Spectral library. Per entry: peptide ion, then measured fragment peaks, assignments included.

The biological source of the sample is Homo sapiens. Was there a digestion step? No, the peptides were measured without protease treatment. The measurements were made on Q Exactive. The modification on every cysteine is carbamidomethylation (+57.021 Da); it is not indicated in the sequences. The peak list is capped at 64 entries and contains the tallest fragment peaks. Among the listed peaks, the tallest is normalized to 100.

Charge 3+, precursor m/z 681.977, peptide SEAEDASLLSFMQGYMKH
102.056 10 imm. E
110.072 12 imm. H
113.060 27
120.081 20 imm. F
126.055 20
129.103 27
136.076 10 imm. Y
144.066 7
154.050 24
155.081 5
160.042 11
171.076 25
173.092 12 internal-EA-CO
178.053 32
189.087 98 a2
201.087 17 internal-EA
201.123 9 internal-SL
210.026 15
217.082 100 b2
245.077 4 internal-ED
248.041 5
254.150 6
256.093 6 internal-DAS-H2O
260.143 5 internal-MK
270.109 5 b3-H2O
274.102 9 internal-DAS
284.173 8 y2
288.119 17 b3
299.139 5
311.145 45
316.114 21 internal-AED
369.178 7
382.135 5
385.135 5
415.213 8 y3
436.147 8
449.181 6
474.183 5
480.198 6
498.224 7
569.258 5
575.186 6
621.300 7 y10++
621.792 5
635.296 17 y5
647.179 28
664.176 14
746.333 8 y6-NH3
763.351 7 y6
815.380 6
873.291 16
894.397 21 y7
1041.462 22 y8
1097.581 5
1128.496 65 y9
1130.493 7
1241.583 25 y10
1243.576 6
1354.647 14
1441.695 24 y12
1512.733 18 y13
1627.766 27 y14
1756.812 26 y15
1827.838 61 y16
How sure: secure